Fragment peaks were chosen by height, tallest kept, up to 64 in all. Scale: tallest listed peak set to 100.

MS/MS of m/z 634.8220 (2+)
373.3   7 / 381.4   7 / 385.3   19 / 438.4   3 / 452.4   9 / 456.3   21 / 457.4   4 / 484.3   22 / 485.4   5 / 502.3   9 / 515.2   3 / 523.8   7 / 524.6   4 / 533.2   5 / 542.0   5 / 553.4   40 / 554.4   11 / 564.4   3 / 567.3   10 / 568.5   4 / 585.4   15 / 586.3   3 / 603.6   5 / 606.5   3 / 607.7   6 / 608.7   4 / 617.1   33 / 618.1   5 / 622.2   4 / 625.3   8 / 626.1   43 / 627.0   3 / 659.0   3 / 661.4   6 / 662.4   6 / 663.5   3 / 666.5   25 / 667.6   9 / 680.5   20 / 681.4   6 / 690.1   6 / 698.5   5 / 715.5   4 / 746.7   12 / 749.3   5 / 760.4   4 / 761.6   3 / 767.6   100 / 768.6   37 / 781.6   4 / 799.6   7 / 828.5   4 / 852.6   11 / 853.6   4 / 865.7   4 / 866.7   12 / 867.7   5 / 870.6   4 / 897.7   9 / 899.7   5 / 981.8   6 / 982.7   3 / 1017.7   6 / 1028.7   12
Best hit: EGTDVTITAFSK
Probability: 0.99
Chemical formula: C55H89N13O21
Calculated monoisotopic mass: 1267.6296 Da
Bonds covered: 7 of 11
Peak labels:
373.3   7 (unknown) / 381.4   7 (y3) / 385.3   19 (b4-H2O) / 438.4   3 (unknown) / 452.4   9 (y4) / 456.3   21 (unknown) / 457.4   4 (unknown) / 484.3   22 (b5-H2O) / 485.4   5 (unknown) / 502.3   9 (b5) / 515.2   3 (unknown) / 523.8   7 (unknown) / 524.6   4 (unknown) / 533.2   5 (unknown) / 542.0   5 (y10^2) / 553.4   40 (y5) / 554.4   11 (y5 iso1) / 564.4   3 (unknown) / 567.3   10 (unknown) / 568.5   4 (unknown) / 585.4   15 (b6-H2O) / 586.3   3 (b6-H2O iso1) / 603.6   5 (unknown) / 606.5   3 (unknown) / 607.7   6 (unknown) / 608.7   4 (unknown) / 617.1   33 (unknown) / 618.1   5 (unknown) / 622.2   4 (unknown) / 625.3   8 (unknown) / 626.1   43 (p-H2O^2) / 627.0   3 (unknown) / 659.0   3 (unknown) / 661.4   6 (unknown) / 662.4   6 (unknown) / 663.5   3 (unknown) / 666.5   25 (y6) / 667.6   9 (y6 iso1) / 680.5   20 (unknown) / 681.4   6 (unknown) / 690.1   6 (unknown) / 698.5   5 (b7-H2O) / 715.5   4 (unknown) / 746.7   12 (unknown) / 749.3   5 (unknown) / 760.4   4 (unknown) / 761.6   3 (unknown) / 767.6   100 (y7) / 768.6   37 (y7 iso1) / 781.6   4 (unknown) / 799.6   7 (b8-H2O) / 828.5   4 (unknown) / 852.6   11 (unknown) / 853.6   4 (unknown) / 865.7   4 (unknown) / 866.7   12 (y8) / 867.7   5 (y8 iso1) / 870.6   4 (b9-H2O) / 897.7   9 (unknown) / 899.7   5 (unknown) / 981.8   6 (unknown) / 982.7   3 (unknown) / 1017.7   6 (b10-H2O) / 1028.7   12 (unknown)

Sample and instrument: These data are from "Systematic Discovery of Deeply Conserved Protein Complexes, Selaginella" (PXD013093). Sample source (organism): Selaginella moellendorffii. Sample details: run type: fraction series; material: green tissue; extract: native protein extract, size exclusion chromatography; fraction: SEC fraction 05. For digestion, trypsin was used. Acquisition was done on Orbitrap Fusion Lumos. Fragment m/z values are accurate only to about 0.5.